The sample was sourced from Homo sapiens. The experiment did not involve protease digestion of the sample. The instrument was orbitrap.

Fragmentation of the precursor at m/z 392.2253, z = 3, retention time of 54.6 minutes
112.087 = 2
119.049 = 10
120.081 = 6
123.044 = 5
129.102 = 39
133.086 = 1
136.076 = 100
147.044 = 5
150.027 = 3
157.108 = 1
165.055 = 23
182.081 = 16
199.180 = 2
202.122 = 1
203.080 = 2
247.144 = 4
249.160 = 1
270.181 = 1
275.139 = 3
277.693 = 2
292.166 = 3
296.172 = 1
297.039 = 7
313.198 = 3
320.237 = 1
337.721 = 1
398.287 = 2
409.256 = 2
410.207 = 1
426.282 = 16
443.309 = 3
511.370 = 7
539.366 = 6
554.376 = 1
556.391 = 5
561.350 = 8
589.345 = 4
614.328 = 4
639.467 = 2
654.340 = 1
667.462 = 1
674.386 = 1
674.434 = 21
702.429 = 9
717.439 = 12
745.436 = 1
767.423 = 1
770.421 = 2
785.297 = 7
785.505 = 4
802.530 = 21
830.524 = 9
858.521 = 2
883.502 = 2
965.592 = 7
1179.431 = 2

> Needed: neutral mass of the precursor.
1173.654 Da [(m/z − 1.00728) × 3].

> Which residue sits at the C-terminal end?
Y, tyrosine.

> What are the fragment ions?
Imm-Y = 136.076 | a7 = 802.530 | y1 = 182.081 | LGVR internal = 426.282 | b6 = 717.439 | b7 = 830.524 | y4 = 614.328 | b2 = 292.166 | b2-NH3 = 275.139 | GVR internal = 313.198 | y6 = 770.421 | y7 = 883.502 | Imm-R-NH3 = 112.087 | LGV internal = 270.181

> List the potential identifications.
YKLGVRLYY (99%)

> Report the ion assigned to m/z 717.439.
Assignment for m/z 717.439: b6, i.e. the first 6 residues (YKLGVR), charge 1+.

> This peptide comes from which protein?
Retinoblastoma-associated protein (RB1, P06400), residues 446 to 454.

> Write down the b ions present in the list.
b2, b6 and b7.